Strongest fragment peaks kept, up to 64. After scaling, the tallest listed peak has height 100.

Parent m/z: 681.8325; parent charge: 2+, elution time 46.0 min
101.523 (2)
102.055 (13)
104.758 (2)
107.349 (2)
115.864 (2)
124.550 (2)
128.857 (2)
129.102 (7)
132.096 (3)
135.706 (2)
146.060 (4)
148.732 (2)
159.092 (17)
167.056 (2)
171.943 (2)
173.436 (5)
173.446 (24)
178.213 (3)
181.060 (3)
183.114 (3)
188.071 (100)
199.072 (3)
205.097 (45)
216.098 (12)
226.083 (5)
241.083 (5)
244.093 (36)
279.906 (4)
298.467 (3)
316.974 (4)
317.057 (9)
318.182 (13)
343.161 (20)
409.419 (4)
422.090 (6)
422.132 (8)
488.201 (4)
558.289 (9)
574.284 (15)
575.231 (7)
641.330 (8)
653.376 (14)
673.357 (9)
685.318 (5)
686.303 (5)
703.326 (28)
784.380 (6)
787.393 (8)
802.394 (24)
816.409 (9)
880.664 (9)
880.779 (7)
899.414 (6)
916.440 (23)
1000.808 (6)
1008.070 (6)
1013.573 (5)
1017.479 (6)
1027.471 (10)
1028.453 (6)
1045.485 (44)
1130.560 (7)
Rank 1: NEVKSTQEEIW
Probability: 99%
Runners-up: none
PTMs: none
Chemical formula: C59H91N15O22
Theoretical neutral mass: 1361.6463 Da
Share of listed intensity explained: 42%
Bonds covered: 7 of 10
Protein: Periplakin (PPL, O60437)
Position in protein: 911-921
Organism: Homo sapiens
Observed mass: 1361.650 Da
Peak assignments: 205.097 y1; 1045.485 b9; 244.093 b2; 916.440 b8; 343.161 b3; 159.092 imm. W; 318.182 y2; 102.055 imm. E; 216.098 a2; 1027.471 b9-H2O; 558.289 b5; 787.393 b7; 641.330 b6-H2O; 1028.453 b9-NH3; 899.414 b8-NH3; 226.083 b2-H2O; 488.201 internal TQEE

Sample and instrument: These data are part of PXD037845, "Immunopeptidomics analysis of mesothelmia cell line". The material is from Homo sapiens. No protease was used to prepare these peptides. Instrument | Orbitrap Fusion.